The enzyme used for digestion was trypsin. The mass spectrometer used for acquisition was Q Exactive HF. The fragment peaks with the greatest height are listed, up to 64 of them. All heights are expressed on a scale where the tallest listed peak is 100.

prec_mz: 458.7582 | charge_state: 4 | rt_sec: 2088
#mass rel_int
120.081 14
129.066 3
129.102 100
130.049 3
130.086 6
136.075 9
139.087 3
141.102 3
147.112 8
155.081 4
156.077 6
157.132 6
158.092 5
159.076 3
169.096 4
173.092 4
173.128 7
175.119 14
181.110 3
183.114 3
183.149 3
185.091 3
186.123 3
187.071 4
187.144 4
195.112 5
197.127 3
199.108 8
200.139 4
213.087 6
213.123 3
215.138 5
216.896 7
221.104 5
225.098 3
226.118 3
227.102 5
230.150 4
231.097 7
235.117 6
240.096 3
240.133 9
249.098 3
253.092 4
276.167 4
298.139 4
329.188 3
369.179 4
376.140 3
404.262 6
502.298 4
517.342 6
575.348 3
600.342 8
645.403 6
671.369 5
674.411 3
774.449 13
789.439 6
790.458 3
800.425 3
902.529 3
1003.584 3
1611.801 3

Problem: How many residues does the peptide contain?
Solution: Residues: 15.

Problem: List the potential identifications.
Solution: VKEETELTKEQLKTR
Chance of being right: 99%

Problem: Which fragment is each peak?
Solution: y1-NH3 158.092, y1 175.119, b4-NH3^2 235.117, y2 276.167, y3 404.262, y8^2 502.298, y4 517.342, y5 645.403, y6 774.449, y7 902.529, y8 1003.584

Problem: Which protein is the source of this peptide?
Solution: 26S proteasome regulatory subunit rpn11 (ALT_4524, A0AAN4PJE5, Aspergillus lentulus), residues 263 to 277 (shared; other genes: 2).

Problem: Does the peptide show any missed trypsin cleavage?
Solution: The enzyme failed to cut after K2, K9 and K13, giving a count of 3.

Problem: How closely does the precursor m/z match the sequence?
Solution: From the calculated m/z, 458.7585, an error of -0.8 ppm follows.

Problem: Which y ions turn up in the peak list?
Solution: y1, y2, y3, y4, y5, y6, y7 and y8.